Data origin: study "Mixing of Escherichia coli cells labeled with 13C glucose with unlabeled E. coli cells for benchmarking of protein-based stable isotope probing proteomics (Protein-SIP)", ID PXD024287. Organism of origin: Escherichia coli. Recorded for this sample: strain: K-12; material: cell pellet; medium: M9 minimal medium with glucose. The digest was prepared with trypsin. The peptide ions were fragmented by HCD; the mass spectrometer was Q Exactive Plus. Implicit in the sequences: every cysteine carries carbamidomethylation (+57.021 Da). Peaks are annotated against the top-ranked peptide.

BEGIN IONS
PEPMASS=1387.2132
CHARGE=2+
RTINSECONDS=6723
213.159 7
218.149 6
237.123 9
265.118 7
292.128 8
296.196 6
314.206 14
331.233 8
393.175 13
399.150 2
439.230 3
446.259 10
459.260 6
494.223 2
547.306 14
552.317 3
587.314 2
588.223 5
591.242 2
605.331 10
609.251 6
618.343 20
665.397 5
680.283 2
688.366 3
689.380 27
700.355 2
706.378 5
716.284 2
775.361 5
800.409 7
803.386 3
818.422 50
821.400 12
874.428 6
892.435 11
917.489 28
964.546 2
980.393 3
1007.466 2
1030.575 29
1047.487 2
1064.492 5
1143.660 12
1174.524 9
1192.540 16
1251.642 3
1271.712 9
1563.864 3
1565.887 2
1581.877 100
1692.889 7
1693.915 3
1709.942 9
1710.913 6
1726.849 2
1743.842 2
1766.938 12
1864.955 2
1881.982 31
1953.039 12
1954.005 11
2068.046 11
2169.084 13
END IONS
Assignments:
y2: 218.149
y3: 331.233
y4: 446.259
y5: 547.306
y6: 618.343
y7: 689.380
y8: 818.422
y9: 917.489
y10: 1030.575
y11: 1143.660
y12: 1271.712
y15: 1581.877
y16: 1709.942
y17: 1766.938
y18: 1881.982
y19: 1953.039
y20: 2068.046
y21: 2169.084
b2: 213.159
b3: 314.206
b5: 605.331
b6: 706.378
b7: 821.400
b8: 892.435
b9: 1007.466
b10: 1064.492
b11: 1192.540
b16: 1743.842
y8-18: 800.409
y15-18: 1563.864
y16-17: 1692.889
y18-17: 1864.955
b3-18: 296.196
b4-18: 459.260
b5-18: 587.314
b6-18: 688.366
b7-18: 803.386
b8-18: 874.428
b11-18: 1174.524
int TY-28: 237.123
int TY: 265.118
int YQ: 292.128
int TYQ: 393.175
int QPVN: 439.230
int TYQT: 494.223
int PVNQIL: 665.397
Putative peptide: LVTYQTDAN[+0.9840]GQPVNQILVEAATDIAK
ID confidence: 99%
Competing matches: none close
PTMs: deamidation on N9; Formula: C121H197N31O43; Theoretical neutral mass: 2772.4182 Da; Mass error: -2.3 ppm; Intensity explained: 90%; Cleavages seen: 20 of 25; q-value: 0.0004; Order taken from the database: L1-V2, Y4-Q5, P12-N14, A25-K26